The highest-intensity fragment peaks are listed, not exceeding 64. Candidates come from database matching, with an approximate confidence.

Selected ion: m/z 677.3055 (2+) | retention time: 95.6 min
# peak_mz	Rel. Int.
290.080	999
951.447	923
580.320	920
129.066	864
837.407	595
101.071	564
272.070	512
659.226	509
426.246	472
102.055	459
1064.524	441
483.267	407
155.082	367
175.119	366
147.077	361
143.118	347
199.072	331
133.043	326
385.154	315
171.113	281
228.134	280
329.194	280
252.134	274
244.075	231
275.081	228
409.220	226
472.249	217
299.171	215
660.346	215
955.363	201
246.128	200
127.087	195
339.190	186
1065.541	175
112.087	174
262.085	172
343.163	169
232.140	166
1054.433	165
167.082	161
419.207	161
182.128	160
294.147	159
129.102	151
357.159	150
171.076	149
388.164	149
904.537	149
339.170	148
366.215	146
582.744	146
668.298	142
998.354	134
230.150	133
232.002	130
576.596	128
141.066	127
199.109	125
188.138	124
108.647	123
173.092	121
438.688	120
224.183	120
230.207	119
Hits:
- EC[Carbamidomethyl]INC[Carbamidomethyl]PPGPPGR: near certain
Modified residues: carbamidomethylation on C2 and carbamidomethylation on C5
Monoisotopic mass: 1352.5965 Da
Precursor mass error: -0.1 ppm
Backbone bonds with an ion: 10 of 11
From protein: Bm2854 (Bm2854, A0A0K0J7S1)
Position in protein: 141-152
Measured neutral mass: 1352.596 Da
Stretches of unproven order: E1-C2
Fragment ions:
mz,ion
290.08,b2
951.45,y9
580.32,y6
837.41,y8
272.07,b2-H2O
659.23,b5-H2O
426.25,y4
102.06,a1
1064.52,y10
483.27,y5
155.08,internal-PG
175.12,y1
133.04,Imm-C(cam)
385.15,b3-H2O
228.13,internal-IN
329.19,y3
252.13,internal-PPG
275.08,internal-NC[Carbamidomethyl]
409.22,y4-NH3
660.35,y7-NH3
127.09,internal-PG-CO
339.19,y7(2+)
112.09,Imm-R-NH3
262.09,a2
232.14,y2
419.21,y8(2+)
388.16,internal-C[Carbamidomethyl]IN
668.30,precursor-H2O(2+)

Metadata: Species of origin: Brugia malayi. The sample: material: whole worms; time: adult male; treatment: PNGase F deglycosylation in 18O water; extract: total tryptic peptides (no enrichment). Digested with trypsin. The spectra were recorded on Q Exactive.